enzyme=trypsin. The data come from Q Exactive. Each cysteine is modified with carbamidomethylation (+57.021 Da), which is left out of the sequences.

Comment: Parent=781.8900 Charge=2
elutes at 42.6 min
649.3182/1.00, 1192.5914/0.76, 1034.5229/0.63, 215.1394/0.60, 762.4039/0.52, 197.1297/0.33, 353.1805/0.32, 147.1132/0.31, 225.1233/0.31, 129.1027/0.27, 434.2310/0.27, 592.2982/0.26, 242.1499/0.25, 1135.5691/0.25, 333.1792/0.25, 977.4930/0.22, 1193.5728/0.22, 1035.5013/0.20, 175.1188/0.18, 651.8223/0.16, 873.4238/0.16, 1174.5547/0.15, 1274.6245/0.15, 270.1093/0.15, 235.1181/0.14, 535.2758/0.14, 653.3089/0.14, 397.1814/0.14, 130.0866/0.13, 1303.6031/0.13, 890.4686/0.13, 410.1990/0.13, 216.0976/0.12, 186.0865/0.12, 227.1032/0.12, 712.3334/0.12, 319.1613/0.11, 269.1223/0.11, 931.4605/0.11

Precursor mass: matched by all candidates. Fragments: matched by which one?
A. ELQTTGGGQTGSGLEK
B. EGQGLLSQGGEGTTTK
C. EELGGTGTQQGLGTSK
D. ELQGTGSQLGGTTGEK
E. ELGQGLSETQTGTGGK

The answer is D. Ion types: b and y; matched: 3 for A, 1 for B, 1 for C, 12 for D and 2 for E.

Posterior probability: 0.90
Interpreted peaks: {"y1-H2O": 129.1027, "y1-NH3": 130.0866, "y1": 147.1132, "a2": 215.1394, "int(SQ)": 216.0976, "b2-H2O": 225.1233, "int(LQ)": 242.1499, "y3": 333.1792, "b3-H2O": 353.1805, "y4": 434.2310, "y5": 535.2758, "y6": 592.2982, "y7": 649.3182, "y14-H2O++": 651.8223, "y8": 762.4039, "y9": 890.4686, "y10": 977.4930, "y11": 1034.5229, "y12": 1135.5691, "y13": 1192.5914, "y14-NH3": 1303.6031}